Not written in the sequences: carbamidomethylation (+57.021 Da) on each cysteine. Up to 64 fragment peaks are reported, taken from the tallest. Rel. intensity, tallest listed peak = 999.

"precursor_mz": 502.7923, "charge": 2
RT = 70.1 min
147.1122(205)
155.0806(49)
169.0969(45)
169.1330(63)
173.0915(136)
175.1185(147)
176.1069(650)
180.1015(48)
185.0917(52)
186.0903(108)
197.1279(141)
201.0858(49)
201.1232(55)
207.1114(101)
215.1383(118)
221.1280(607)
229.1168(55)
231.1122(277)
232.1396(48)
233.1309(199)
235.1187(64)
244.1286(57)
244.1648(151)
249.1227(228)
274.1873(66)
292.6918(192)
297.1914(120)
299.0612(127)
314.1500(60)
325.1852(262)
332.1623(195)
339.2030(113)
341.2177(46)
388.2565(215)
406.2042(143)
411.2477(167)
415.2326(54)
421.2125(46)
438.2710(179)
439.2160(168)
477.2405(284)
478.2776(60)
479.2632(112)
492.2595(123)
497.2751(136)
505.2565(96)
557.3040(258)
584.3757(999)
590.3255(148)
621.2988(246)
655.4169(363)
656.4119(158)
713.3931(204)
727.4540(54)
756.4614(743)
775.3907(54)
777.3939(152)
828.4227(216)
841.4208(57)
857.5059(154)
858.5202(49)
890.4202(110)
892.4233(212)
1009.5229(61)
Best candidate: FTTAPVGAIK (99%)
Modified residues: none; Elemental formula: C47H77N11O13; Explained intensity: 49%; Order not shown by the fragments: G7-I9
Fragment ions: y1 at 147.1122, TA-H2O internal at 155.0806, AP internal at 169.0969, PV-CO internal at 169.1330, TA internal at 173.0915, PV internal at 197.1279, a2 at 221.1280, b2-H2O at 231.1122, y5²⁺ at 244.1648, b2 at 249.1227, y6²⁺ at 292.6918, APVG internal at 325.1852, b3-H2O at 332.1623, VGAI internal at 341.2177, y4 at 388.2565, b4 at 421.2125, PVGAI internal at 438.2710, y6 at 584.3757, y7 at 655.4169, y8 at 756.4614, y9 at 857.5059

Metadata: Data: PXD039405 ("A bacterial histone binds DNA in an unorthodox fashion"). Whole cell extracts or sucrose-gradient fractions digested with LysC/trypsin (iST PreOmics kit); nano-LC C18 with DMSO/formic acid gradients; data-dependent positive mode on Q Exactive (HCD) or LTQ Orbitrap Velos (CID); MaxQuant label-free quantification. Conditions of this sample: organism: Bdellovibrio bacteriovorus; material: cells; extract: whole cell extract; method: Q Exactive, HCD, 120 min gradient. Protease used: trypsin. Fragmentation mode: HCD.